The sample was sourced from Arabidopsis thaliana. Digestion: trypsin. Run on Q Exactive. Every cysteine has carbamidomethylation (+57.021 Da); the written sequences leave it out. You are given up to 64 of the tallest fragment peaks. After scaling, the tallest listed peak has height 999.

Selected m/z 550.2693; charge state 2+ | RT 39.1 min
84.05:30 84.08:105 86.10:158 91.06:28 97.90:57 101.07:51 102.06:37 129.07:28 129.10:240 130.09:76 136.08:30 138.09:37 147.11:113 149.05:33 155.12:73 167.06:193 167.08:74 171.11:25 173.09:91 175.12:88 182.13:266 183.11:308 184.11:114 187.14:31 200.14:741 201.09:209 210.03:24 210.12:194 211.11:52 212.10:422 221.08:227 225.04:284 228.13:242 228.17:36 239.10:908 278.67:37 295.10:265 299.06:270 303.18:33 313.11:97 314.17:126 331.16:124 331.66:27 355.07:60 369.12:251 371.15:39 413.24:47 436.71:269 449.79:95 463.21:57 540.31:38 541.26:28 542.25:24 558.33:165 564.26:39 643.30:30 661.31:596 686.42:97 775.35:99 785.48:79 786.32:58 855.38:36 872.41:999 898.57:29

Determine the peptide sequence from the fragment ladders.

The neutral mass is 1098.524 Da for the 2+ precursor at m/z 550.2693.

The y series is read from the C-terminus and starts from water plus a proton (19.018):
y1 175.12: +156.10 = R
y ion 303.18: +128.06 = maybe Q, or A + G; order not shown
y ion 463.21: +160.03 = C(+57.02)
y ion 564.26: +101.05 = T
y ion 661.31: +97.05 = P
y ion 775.35: +114.04 = N
y ion 872.41: +97.06 = P
MH+ exceeds the last y ion by 227.12, corresponding to maybe A + R, or L/I + N, or Q + V; order not shown

Partial sequence: <gap 227.12>PNPTC<gap 128.06>R.

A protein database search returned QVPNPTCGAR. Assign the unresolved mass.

The gap of 227.12 is QV, calculated 227.127.
The gap of 128.06 is GA, calculated 128.059.
The whole peptide comes to 1098.524 Da, against 1098.524 measured.

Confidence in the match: 0.99
Fragment assignments: 84.05 -> immonium Q-NH3, 101.07 -> a1, 175.12 -> y1, 200.14 -> a2, 210.12 -> b2-H2O, 211.11 -> b2-NH3, 228.13 -> b2, 303.18 -> y3, 331.16 -> y6^2+, 436.71 -> y8^2+, 463.21 -> y4, 541.26 -> p-H2O^2+, 564.26 -> y5, 643.30 -> y6-H2O, 661.31 -> y6, 775.35 -> y7, 855.38 -> y8-NH3, 872.41 -> y8